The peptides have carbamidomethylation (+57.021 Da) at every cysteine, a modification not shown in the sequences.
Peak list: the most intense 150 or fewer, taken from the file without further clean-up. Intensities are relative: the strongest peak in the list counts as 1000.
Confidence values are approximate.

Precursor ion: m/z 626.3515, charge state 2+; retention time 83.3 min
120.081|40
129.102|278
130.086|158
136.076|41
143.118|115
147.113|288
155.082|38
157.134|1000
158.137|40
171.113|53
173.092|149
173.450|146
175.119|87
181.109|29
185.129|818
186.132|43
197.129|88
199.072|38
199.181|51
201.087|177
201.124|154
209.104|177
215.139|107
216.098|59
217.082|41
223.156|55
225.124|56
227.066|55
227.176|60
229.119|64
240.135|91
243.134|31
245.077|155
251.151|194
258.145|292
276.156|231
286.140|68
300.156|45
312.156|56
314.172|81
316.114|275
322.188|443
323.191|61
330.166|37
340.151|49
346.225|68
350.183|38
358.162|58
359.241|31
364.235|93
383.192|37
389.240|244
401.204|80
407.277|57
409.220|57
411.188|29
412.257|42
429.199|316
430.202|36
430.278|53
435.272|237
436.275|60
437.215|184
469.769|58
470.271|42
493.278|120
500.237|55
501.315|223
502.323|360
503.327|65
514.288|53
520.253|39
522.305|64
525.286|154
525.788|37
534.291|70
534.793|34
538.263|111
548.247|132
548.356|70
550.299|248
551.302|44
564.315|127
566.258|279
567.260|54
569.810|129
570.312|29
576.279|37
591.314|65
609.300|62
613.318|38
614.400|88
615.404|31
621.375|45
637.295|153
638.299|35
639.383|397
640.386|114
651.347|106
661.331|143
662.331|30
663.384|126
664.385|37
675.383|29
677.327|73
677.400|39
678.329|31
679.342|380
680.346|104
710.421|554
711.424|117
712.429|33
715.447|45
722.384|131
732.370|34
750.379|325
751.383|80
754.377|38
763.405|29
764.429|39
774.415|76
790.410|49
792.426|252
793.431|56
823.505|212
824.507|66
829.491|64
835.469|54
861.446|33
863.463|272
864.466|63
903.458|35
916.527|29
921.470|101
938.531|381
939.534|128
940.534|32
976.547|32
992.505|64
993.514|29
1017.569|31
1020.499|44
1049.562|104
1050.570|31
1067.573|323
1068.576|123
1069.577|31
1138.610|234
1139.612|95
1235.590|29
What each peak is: [(147.113, "y1"), (276.156, "y2"), (389.240, "y3"), (502.323, "y4"), (639.383, "y5"), (710.421, "y6"), (823.505, "y7"), (412.257, "y7^2+"), (938.531, "y8"), (469.769, "y8^2+"), (1067.573, "y9"), (534.291, "y9^2+"), (1138.610, "y10"), (569.810, "y10^2+"), (185.129, "b2"), (314.172, "b3"), (429.199, "b4"), (613.318, "b6"), (750.379, "b7"), (863.463, "b8"), (976.547, "b9"), (129.102, "y1-H2O"), (130.086, "y1-NH3"), (258.145, "y2-H2O"), (621.375, "y5-H2O"), (1049.562, "y9-H2O"), (525.286, "y9-H2O^2+"), (411.188, "b4-H2O"), (732.370, "b7-H2O"), (157.134, "a2"), (401.204, "a4"), (722.384, "a7"), (835.469, "a8"), (173.092, "AE-CO internal"), (181.109, "AH-CO internal"), (199.181, "LI-CO internal"), (201.087, "AE internal"), (201.124, "DI-CO internal"), (209.104, "AH internal"), (215.139, "IE-CO internal"), (217.082, "ED-CO internal"), (223.156, "HL-CO internal"), (225.124, "IE-H2O internal"), (227.066, "ED-H2O internal"), (227.176, "LI internal"), (229.119, "DI internal"), (243.134, "IE internal"), (245.077, "ED internal"), (251.151, "HL internal"), (300.156, "DIA internal"), (316.114, "AED internal"), (322.188, "IAH internal"), (340.151, "EDI-H2O internal"), (358.162, "EDI internal"), (364.235, "HLI internal"), (435.272, "IAHL internal"), (437.215, "DIAH internal"), (493.278, "HLIE internal"), (158.137, "a2 iso1"), (186.132, "b2 iso1"), (323.191, "IAH internal iso1"), (430.202, "b4 iso1"), (436.275, "IAHL internal iso1"), (470.271, "y8^2+ iso1"), (503.327, "y4 iso1"), (525.788, "y9-H2O^2+ iso1"), (534.793, "y9^2+ iso1"), (570.312, "y10^2+ iso1"), (640.386, "y5 iso1"), (711.424, "y6 iso1"), (712.429, "y6 iso2"), (751.383, "b7 iso1"), (824.507, "y7 iso1"), (864.466, "b8 iso1"), (939.534, "y8 iso1"), (940.534, "y8 iso2"), (1050.570, "y9-H2O iso1"), (1068.576, "y9 iso1"), (1069.577, "y9 iso2"), (1139.612, "y10 iso1")]
Assignment: LAEDIAHLIEK (confidence 0.99)
Modifications: none
Mass error: +1.1 ppm
Explained intensity: 69%
Cleavages seen: 10 of 10
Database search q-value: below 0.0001
Observed mass: 1250.688 Da
Looks chimeric with: KFGGADTLATSNTIAAAIR [z=3] - y1 175.119, y3 359.241, y4 430.278, y5 501.315, b6 576.279, y6 614.400, b7 677.327, y7 715.447, b8 790.410, y8 829.491, b9 861.446, y9 916.527, y10 1017.569

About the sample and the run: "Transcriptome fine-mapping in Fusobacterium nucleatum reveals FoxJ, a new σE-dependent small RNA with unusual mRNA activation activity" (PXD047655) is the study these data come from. The sample was obtained from Fusobacterium nucleatum subsp. nucleatum ATCC 23726. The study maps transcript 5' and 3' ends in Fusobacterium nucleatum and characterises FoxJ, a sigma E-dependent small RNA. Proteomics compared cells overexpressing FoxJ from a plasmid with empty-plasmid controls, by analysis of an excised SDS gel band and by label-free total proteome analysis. Sample details: strain: ATCC 23726; material: cells; genome: NZ_CP028109.1. Digestion of the proteins employed trypsin. The fragmentation method was HCD, and the measurements were made on Orbitrap Fusion.